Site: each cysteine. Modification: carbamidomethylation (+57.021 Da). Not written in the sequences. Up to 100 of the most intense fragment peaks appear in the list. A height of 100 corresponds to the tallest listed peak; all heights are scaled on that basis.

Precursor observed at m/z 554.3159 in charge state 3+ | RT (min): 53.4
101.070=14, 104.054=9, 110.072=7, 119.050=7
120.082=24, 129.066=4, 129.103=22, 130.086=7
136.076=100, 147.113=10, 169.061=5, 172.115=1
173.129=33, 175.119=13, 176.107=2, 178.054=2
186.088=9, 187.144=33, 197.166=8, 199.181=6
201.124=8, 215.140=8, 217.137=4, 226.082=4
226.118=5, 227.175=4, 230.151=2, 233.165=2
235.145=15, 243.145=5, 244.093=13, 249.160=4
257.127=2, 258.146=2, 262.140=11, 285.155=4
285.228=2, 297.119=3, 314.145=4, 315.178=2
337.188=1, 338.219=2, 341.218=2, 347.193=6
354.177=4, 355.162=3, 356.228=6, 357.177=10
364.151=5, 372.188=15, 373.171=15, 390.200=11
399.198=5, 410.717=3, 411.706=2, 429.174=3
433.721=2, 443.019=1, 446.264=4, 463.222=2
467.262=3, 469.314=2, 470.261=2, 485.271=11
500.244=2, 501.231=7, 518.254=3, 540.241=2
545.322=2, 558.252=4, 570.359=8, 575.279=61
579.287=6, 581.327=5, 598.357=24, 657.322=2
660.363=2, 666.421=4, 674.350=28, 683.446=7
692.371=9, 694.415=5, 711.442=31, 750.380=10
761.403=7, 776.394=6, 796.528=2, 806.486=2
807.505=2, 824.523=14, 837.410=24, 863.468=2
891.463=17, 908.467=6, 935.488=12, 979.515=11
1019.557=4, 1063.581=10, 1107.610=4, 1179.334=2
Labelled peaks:
- y1, 147.113
- y2, 262.140
- y3, 390.200
- y4, 518.254
- y5, 575.279
- y6, 674.350
- y7, 837.410
- y9, 1063.581
- b2, 243.145
- b3, 372.188
- b4, 485.271
- b5, 598.357
- b6, 711.442
- b6^2, 356.228
- b7, 824.523
- y1-H2O, 129.103
- y1-NH3, 130.086
- y3-NH3, 373.171
- y4-H2O, 500.244
- y4-NH3, 501.231
- y5-NH3, 558.252
- y6-NH3, 657.322
- b2-NH3, 226.118
- b3-H2O, 354.177
- b3-NH3, 355.162
- b4-H2O, 467.262
- b5-NH3, 581.327
- b6-NH3, 694.415
- b7-NH3, 807.505
- a5, 570.359
- a6, 683.446
- a7, 796.528
- int(GQ), 186.088
- int(LL-CO), 199.181
- int(NE-H2O), 226.082
- int(LL), 227.175
- int(NE), 244.093
- int(QQ), 257.127
- int(VGQ), 285.155
- int(GQQ), 314.145
- int(NEL), 357.177
- int(GQQD), 429.174
- int(NELL), 470.261
- immonium Q, 101.070
- immonium Y, 136.076
Candidates, best first:
#1 KNELLLIYVGQQDK (99%)
Modified residues: none
Theoretical neutral mass: 1659.9196 Da
Mass error: +3.8 ppm
Bonds covered: 12 of 13
Protein: Uncharacterized protein (FUT82_10540, A0A0B7GX27)
Location: 131-144
Stretches of unproven order: K1-N2

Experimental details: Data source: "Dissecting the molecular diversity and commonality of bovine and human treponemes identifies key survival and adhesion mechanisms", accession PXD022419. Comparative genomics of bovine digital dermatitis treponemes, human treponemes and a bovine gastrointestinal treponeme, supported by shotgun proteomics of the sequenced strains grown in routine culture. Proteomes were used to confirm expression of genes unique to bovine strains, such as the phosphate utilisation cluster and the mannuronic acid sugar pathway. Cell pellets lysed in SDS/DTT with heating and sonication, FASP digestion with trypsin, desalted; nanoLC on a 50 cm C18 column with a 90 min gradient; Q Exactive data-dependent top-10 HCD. Conditions of this sample: material: cell pellet. Protease used: trypsin. The experiment used Q Exactive as its mass spectrometer.